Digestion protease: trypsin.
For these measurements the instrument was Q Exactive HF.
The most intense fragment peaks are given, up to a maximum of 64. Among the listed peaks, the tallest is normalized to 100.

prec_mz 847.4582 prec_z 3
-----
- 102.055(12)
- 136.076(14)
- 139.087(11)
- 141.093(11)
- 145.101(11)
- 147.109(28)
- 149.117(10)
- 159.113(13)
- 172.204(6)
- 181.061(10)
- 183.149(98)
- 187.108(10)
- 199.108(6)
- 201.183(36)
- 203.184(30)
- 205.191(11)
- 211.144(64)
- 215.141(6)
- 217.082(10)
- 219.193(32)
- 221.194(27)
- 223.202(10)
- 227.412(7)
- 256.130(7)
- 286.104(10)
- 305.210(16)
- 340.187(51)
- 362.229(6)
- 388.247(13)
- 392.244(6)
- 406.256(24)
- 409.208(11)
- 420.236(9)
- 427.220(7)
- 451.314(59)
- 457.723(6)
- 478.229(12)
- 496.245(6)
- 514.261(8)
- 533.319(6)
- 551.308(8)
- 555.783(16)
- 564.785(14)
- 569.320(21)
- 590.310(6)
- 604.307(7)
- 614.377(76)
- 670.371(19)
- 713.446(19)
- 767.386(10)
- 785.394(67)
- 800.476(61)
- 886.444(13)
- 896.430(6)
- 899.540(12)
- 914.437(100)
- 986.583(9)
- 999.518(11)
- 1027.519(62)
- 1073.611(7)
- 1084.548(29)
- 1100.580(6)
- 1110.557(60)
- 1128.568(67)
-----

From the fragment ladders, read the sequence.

A precursor at m/z 847.4582 with charge 3+ means a neutral mass of 2539.353 Da.

y series (read from the C-terminus; start 19.018, water plus a proton):
y1 451.314: +432.296 = K(+304.21)
y2 614.377: +163.063 = Y
y3 713.446: +99.069 = V
y4 800.476: +87.030 = S
y5 899.540: +99.064 = V
y6 986.583: +87.043 = S
y7 1073.611: +87.028 = S
MH+ exceeds the last y ion by 1466.75, corresponding to a gap, left open

The b ions, taken from the N-terminus, build up from a proton (1.007):
b1 406.256: +405.249 = T with the terminal +304.21
b2 569.320: +163.064 = Y
b3 670.371: +101.051 = T
b4 785.394: +115.023 = D
b5 914.437: +129.043 = E
b6 1027.519: +113.082 = L/I
b7 1128.568: +101.049 = T

From b 1128.568, y 1073.611 and the neutral mass: 339.19 = a gap, left open

Sequence with mass gaps: [iTRAQ8plex]-TYTDELT<gap 339.19>SSVSVYK[iTRAQ8plex]. Read L as L or I.

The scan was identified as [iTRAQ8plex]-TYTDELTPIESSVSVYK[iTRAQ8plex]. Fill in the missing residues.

339.19 = PIE (calculated 339.179)
Peptide mass: 2539.352 Da (calculated).

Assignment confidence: 0.99
Peaks accounted for:
b5+	914.437
int PI-CO	183.149
y2+	614.377
b7+	1128.568
b4+	785.394
int PI	211.144
b6+	1027.519
y4+	800.476
b7-H2O+	1110.557
y1+	451.314
int PIE	340.187
b1+	406.256
b2+	569.320
y3+	713.446
b3+	670.371
cleaved tag	305.210
immonium Y	136.076
int SV-CO	159.113
a5+	886.444
immonium E	102.055
y5+	899.540
a6+	999.518
int TD	217.082
b4-H2O+	767.386
int SV	187.108
y6+	986.583
b2-H2O+	551.308
int PIES	427.220
y7+	1073.611
b5-H2O+	896.430
int TP	199.108